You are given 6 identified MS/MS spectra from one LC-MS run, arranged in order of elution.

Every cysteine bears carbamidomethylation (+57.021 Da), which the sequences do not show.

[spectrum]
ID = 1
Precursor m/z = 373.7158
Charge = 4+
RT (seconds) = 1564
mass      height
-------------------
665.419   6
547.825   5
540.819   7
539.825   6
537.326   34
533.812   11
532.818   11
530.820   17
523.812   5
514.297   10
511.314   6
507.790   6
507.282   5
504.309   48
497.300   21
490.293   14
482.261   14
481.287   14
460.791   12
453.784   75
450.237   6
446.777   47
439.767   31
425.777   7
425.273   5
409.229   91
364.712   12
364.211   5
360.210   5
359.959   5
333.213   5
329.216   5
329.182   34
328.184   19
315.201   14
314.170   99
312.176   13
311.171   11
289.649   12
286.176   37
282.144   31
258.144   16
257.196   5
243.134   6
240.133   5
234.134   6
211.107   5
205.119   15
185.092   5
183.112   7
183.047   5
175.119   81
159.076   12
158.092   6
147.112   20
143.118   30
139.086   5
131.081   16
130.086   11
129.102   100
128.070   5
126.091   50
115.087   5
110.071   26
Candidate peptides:
- (+42.01)-KSAPSTGGVKKPHR (secure, 99%)
Mods: acetylation on the N-terminus
Observed mass: 1490.834 Da
Matched peaks: 110.071 immonium H, 143.118 a1, 158.092 y1-NH3, 175.119 y1, 205.119 y3(2+), 240.133 b2-H2O, 258.144 b2, 311.171 b3-H2O, 312.176 y2, 329.182 b3, 333.213 y5(2+), 409.229 y3, 439.767 y8(2+), 481.287 y9-H2O(2+), 490.293 y9(2+), 533.812 y10(2+), 537.326 y4, 665.419 y5

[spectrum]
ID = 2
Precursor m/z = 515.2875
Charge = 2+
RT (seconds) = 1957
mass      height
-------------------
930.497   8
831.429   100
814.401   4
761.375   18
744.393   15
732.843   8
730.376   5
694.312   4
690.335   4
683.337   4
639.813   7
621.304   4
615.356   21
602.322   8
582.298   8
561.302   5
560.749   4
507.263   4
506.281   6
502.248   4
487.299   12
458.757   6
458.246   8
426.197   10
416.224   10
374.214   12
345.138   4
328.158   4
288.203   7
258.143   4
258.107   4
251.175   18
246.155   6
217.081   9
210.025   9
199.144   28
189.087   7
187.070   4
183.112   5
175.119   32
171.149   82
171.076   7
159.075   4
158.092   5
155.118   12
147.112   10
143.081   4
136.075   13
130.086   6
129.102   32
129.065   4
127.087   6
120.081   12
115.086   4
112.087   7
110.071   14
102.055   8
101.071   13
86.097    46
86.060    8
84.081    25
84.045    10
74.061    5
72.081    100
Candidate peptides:
- VVSEQLQAR (secure, 99%)
Mods: none
Observed mass: 1028.560 Da
Matched peaks: 72.081 immonium V, 84.045 immonium E-H2O, 86.097 immonium L/I, 101.071 immonium Q, 102.055 immonium E, 112.087 immonium R-NH3, 158.092 y1-NH3, 171.149 a2, 175.119 y1, 189.087 internal-SE-CO, 199.144 b2, 217.081 internal-SE, 246.155 y2, 258.107 internal-EQ, 345.138 internal-SEQ, 374.214 y3, 487.299 y4, 506.281 prec-H2O(2+), 615.356 y5, 744.393 y6, 814.401 y7-NH3, 831.429 y7, 930.497 y8

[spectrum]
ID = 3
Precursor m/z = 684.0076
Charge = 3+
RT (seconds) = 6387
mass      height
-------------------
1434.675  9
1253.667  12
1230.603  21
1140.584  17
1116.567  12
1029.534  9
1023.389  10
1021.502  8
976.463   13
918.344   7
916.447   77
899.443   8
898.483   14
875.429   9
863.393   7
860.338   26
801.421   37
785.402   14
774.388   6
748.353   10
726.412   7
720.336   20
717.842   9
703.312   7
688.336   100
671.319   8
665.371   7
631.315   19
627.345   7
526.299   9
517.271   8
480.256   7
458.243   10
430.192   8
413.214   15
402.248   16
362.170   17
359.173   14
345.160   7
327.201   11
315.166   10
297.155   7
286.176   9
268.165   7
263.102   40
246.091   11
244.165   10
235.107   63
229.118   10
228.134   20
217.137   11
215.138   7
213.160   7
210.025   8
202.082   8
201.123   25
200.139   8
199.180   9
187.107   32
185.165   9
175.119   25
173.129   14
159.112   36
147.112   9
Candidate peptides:
- DFVMNLVNSLDIGNDNIR at M+1 (probable, 90%)
Mods: none
Observed mass: 2049.001 Da (M+1 peak)
Matched peaks: 173.129 internal-SL-CO, 175.119 y1, 185.165 internal-LV-CO, 200.139 internal-NL-CO, 201.123 internal-SL, 202.082 internal-NS, 213.160 internal-LV, 228.134 internal-NL, 229.118 internal-LD, 235.107 a2, 246.091 internal-MN, 263.102 b2, 297.155 internal-NSL-H2O, 315.166 internal-NSL, 327.201 internal-NLV, 345.160 internal-VMN, 359.173 internal-MNL, 362.170 b3, 402.248 y3, 430.192 internal-NSLD, 458.243 internal-VMNL, 517.271 y4, 631.315 y5, 688.336 y6, 703.312 b6-NH3, 720.336 b6, 801.421 y7, 916.447 y8, 1029.534 y9, 1116.567 y10, 1230.603 y11

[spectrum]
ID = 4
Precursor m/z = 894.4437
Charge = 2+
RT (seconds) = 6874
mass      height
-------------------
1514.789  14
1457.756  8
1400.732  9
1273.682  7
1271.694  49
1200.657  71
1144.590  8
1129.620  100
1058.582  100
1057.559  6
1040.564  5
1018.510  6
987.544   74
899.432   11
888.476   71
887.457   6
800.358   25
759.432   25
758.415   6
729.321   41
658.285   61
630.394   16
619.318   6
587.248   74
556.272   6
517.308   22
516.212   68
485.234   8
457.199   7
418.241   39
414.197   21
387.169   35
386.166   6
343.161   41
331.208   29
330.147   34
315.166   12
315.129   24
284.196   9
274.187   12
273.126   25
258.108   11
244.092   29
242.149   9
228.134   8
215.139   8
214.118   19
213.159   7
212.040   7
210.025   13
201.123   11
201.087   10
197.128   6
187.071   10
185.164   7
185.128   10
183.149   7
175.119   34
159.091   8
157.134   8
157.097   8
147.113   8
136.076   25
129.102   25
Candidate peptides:
- (+43.01)-MVGGEAAAAVEELVSGVR (probable, 90%)
Mods: carbamylation on the N-terminus
Observed mass: 1786.873 Da
Matched peaks: 129.102 internal-VG-CO, 157.097 internal-VG, 175.119 y1, 185.164 internal-LV-CO, 187.071 internal-GE, 201.087 internal-EA, 213.159 internal-LV, 214.118 internal-VGG, 242.149 internal-AAV, 244.092 internal-GGE, 258.108 internal-GEA, 274.187 y2, 315.129 internal-GGEA, 331.208 y3, 343.161 internal-VGGE, 418.241 y4, 517.308 y5, 630.394 y6, 759.432 y7, 888.476 y8, 987.544 y9, 1040.564 y10-H2O, 1058.582 y10, 1129.620 y11, 1200.657 y12, 1271.694 y13, 1400.732 y14, 1457.756 y15, 1514.789 y16

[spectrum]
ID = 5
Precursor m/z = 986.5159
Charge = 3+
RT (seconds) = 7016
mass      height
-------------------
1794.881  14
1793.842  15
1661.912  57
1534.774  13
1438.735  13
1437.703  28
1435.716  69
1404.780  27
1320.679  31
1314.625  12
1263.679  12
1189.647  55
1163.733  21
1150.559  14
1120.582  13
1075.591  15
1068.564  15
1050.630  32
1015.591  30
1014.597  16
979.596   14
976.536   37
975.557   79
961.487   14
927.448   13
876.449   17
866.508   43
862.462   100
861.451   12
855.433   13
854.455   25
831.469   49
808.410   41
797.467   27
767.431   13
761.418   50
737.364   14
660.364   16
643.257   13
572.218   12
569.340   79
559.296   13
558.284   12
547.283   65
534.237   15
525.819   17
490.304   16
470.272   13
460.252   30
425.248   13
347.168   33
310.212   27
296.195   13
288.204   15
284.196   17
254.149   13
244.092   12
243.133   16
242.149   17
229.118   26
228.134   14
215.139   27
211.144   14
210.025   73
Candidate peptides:
- KQNVVPTVLALGSDVDMDVLTTLSLGDR at M+1 (probable, 90%)
Mods: none
Observed mass: 2956.526 Da (M+1 peak)
Matched peaks: 215.139 internal-LT, 242.149 internal-ALG, 284.196 internal-VLA, 296.195 internal-VVP, 347.168 y3, 425.248 b8-NH3(2+), 460.252 y4, 470.272 b4, 490.304 b9(2+), 525.819 b10(2+), 547.283 y5, 569.340 b5, 660.364 y6, 761.418 y7, 767.431 b7, 862.462 y8, 866.508 b8, 975.557 y9, 979.596 b9, 1050.630 b10, 1163.733 b11, 1189.647 y11, 1320.679 y12, 1404.780 b14-H2O, 1435.716 y13, 1534.774 y14, 1793.842 y17

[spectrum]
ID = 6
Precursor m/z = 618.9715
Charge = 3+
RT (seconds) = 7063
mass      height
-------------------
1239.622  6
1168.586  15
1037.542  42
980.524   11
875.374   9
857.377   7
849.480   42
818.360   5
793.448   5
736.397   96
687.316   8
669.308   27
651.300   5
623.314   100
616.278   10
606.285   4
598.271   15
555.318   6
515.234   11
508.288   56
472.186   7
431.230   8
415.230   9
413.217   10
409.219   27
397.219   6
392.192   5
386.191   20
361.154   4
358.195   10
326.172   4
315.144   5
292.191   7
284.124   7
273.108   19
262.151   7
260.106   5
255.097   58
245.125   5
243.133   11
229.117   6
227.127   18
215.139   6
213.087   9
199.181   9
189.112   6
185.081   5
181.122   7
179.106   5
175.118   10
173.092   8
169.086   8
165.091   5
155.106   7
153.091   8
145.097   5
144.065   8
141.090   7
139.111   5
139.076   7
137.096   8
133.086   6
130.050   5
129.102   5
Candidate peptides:
- (+42.01)-TELETAMGMIIDVFSR (secure, 99%)
Mods: acetylation on the N-terminus
Observed mass: 1853.893 Da
Matched peaks: 144.065 b1, 145.097 internal-TA-CO, 173.092 internal-TA, 175.118 y1, 215.139 internal-EL-CO, 229.117 internal-ID, 243.133 internal-EL, 245.125 y2-NH3, 255.097 b2-H2O, 260.106 internal-AMG, 262.151 y2, 273.108 b2, 358.195 a3, 361.154 internal-TAMG, 386.191 b3, 392.192 y3-NH3, 409.219 y3, 508.288 y4, 515.234 b4, 598.271 b5-H2O, 606.285 y5-NH3, 616.278 b5, 623.314 y5, 669.308 b6-H2O, 687.316 b6, 736.397 y6, 818.360 b7, 849.480 y7, 857.377 b8-H2O, 875.374 b8, 980.524 y8, 1037.542 y9, 1168.586 y10, 1239.622 y11

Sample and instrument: Sample from Homo sapiens. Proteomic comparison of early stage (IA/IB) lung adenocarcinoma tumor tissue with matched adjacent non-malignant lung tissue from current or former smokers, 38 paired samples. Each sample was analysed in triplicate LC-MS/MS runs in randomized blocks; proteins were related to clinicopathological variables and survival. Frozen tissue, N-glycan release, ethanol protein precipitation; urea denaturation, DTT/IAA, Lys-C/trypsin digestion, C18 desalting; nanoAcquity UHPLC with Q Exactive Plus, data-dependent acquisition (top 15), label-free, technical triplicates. The sample: material: lung tissue; clinical group: lung adenocarcinoma tumor; method: nanoLC-MS/MS, Q Exactive Plus, data-dependent, label-free. Protease for the digest: trypsin. Acquired with HCD fragmentation.